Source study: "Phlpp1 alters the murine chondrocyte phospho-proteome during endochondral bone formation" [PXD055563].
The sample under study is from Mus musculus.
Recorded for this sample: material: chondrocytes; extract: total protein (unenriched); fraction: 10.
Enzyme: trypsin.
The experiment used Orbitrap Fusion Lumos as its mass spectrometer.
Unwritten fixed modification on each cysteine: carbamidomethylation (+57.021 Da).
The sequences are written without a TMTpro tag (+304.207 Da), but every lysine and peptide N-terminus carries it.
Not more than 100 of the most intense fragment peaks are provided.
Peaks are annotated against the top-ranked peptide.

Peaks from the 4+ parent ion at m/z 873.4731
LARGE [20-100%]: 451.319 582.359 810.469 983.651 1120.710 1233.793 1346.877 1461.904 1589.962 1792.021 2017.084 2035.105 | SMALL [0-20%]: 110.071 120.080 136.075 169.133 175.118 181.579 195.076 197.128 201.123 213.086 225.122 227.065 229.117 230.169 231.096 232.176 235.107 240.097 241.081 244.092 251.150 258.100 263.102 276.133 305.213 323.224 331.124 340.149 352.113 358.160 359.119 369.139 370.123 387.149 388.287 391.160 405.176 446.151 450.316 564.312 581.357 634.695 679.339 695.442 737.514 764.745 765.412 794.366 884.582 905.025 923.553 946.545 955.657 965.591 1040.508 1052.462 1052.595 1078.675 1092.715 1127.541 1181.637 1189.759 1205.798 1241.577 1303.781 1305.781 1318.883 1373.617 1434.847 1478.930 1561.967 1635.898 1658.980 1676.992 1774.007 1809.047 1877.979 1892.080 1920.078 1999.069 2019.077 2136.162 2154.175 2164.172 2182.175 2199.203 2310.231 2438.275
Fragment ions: y1 451.319, y2 582.359, y3 695.442, y4 810.469, y5 923.553, y6 1052.595, y7 1181.637, b1 737.514, b2 884.582, b3 983.651, b4 1120.710, b5 1233.793, b6 1346.877, b7 1461.904, b8 1589.962, b9 1676.992, b10 1792.021, b11 1920.078, b12 2035.105, b13 2182.175, b14 2310.231, b9-H2O 1658.980, b10-H2O 1774.007, b12-H2O 2017.084, b13-H2O 2164.172, a3 955.657, a4 1092.715, a5 1205.798, a6 1318.883, a8 1561.967, a11 1892.080, a13 2154.175, LD-CO internal 201.123, LD internal 229.117, DF-CO internal 235.107, DQ internal 244.092, HL internal 251.150, DF internal 263.102, FQ internal 276.133, DQS internal 331.124, ELD-H2O internal 340.149, ELD internal 358.160, DQD internal 359.119, QEE-H2O internal 369.139, QEE internal 387.149, QDF internal 391.160, FQE internal 405.176, DQSD internal 446.151, H immonium 110.071, F immonium 120.080, intact tag 305.213
Best candidate: KFVHLLDQSDQDFQEELDLMK
Est. probability: 0.99
Modified residues: only the fixed ones; Chemical formula: C138[13C]21H251N31[15N]6O47S; Intensity explained: 84%; Bond coverage: 20 of 20; Protein: Ras GTPase-activating-like protein IQGAP1 (Iqgap1, Q9JKF1); Position in protein: 871-891; Measured neutral mass: 3489.863 Da; Order not fixed by the main ion series: none